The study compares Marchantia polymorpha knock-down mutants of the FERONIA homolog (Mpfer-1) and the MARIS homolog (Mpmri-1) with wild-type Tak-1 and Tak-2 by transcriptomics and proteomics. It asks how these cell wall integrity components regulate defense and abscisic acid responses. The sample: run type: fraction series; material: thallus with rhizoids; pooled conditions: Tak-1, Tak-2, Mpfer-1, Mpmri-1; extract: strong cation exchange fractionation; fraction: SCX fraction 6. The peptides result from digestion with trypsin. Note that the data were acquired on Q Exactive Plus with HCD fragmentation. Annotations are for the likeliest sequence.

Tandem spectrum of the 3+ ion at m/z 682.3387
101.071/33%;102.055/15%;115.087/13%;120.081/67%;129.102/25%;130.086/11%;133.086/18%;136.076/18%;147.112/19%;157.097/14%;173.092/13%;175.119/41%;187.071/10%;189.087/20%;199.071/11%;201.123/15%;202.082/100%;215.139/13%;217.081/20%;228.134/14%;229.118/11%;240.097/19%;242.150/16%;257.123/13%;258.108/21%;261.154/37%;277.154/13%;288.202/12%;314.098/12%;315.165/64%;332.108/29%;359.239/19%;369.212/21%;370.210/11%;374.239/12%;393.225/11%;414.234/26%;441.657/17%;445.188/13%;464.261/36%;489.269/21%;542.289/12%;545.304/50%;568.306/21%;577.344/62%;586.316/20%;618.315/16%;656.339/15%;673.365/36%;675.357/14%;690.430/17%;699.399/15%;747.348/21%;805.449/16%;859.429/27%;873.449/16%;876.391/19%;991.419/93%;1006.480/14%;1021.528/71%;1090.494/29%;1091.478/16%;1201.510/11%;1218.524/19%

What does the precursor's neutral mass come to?
With 1.00728 as the proton mass, (m/z − 1.00728) × 3 = 2043.994 Da.

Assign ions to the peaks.
Imm-Q 101.071
Imm-E 102.055
y1-H2O 129.102
y1-NH3 130.086
y1 147.112
b2 202.082
y2 261.154
b3 315.165
LQQ internal 370.210
y3 374.239
b4 414.234
y4 489.269
b6-H2O 568.306
b6 586.316
y5 618.315
b7 699.399
y6 747.348
y7 876.391
y8 991.419
y9 1090.494
y10-NH3 1201.510

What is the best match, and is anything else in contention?
SNLVTALQQVDEEEDINK (confidence 99%)

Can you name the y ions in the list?
y1, y2, y3, y4, y5, y6, y7, y8 and y9.

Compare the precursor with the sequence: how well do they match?
The computed m/z is 682.3393; the error is therefore -0.9 ppm.

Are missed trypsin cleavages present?
No, none.